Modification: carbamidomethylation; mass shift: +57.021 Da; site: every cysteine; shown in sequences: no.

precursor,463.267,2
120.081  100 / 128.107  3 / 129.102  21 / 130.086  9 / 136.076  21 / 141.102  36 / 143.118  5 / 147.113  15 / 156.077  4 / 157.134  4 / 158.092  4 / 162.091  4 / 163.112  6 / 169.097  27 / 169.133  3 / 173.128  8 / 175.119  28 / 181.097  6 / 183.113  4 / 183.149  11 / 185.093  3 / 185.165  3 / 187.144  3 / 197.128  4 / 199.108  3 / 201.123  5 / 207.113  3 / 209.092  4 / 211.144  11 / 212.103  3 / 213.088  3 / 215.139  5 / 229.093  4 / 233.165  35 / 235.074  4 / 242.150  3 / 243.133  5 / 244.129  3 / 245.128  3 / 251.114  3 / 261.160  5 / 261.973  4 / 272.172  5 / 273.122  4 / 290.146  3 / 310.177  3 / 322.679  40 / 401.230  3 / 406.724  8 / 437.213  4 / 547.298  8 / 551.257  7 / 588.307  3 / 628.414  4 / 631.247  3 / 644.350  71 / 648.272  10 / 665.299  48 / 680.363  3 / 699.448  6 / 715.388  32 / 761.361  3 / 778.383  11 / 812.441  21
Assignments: 244.129 y(2), 547.298 y(4), 644.350 y(5), 322.679 y(5)++, 715.388 y(6), 812.441 y(7), 406.724 y(7)++, 211.144 b(2), 183.149 a(2), 141.102 int(PA-CO), 169.097 int(PA), 245.128 int(PF), 401.230 int(PFR), 120.081 Imm-F
Possible peptides: {"IPAPFRPQ": "95%"}
PTMs: none; Elemental formula: C44H68N12O10; Explained intensity: 51%; Cleavages seen: 5 of 7; Taxon: Homo sapiens; Precursor neutral mass: 924.519 Da; Peptide ends: one end was not made by the enzyme

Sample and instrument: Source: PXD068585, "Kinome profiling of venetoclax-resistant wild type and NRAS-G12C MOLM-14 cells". Sample species: Homo sapiens. The sample: strain: MOLM-14; material: cells; genotype: NRAS G12C; extract: multiplexed kinase inhibitor bead enrichment. Digestion enzyme: trypsin. Instrument used: Q Exactive HF. Fragmentation used: HCD.